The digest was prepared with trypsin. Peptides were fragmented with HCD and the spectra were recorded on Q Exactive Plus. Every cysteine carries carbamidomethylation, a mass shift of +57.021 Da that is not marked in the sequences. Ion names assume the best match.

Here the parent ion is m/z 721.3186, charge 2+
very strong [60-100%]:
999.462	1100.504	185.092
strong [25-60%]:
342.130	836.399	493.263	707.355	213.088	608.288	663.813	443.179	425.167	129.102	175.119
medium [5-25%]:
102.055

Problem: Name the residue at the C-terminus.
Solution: Lysine, written K.

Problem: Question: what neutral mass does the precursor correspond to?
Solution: 1440.623 Da, i.e. (m/z − 1.00728) × 2.

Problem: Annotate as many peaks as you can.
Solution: {"493.263": "y5", "608.288": "y6", "707.355": "y7", "836.399": "y8", "999.462": "y9", "1100.504": "y10", "663.813": "y12^2+", "213.088": "b2", "342.130": "b3", "443.179": "b4", "129.102": "y1-H2O", "425.167": "b4-H2O", "185.092": "a2", "102.055": "immonium E"}

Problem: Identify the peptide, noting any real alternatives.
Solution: DPETYEVDSGTTK
Confidence: 99%

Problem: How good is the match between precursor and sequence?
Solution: The m/z should be 721.3201 in theory, so the error is -2.1 ppm.

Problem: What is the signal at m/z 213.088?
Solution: The ion b2 gives the peak at m/z 213.088; it corresponds to the first 2 residues (DP), charge 1+.

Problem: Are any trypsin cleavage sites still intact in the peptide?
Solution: Missed cleavages: none.

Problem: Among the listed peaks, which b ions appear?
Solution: b2, b3 and b4.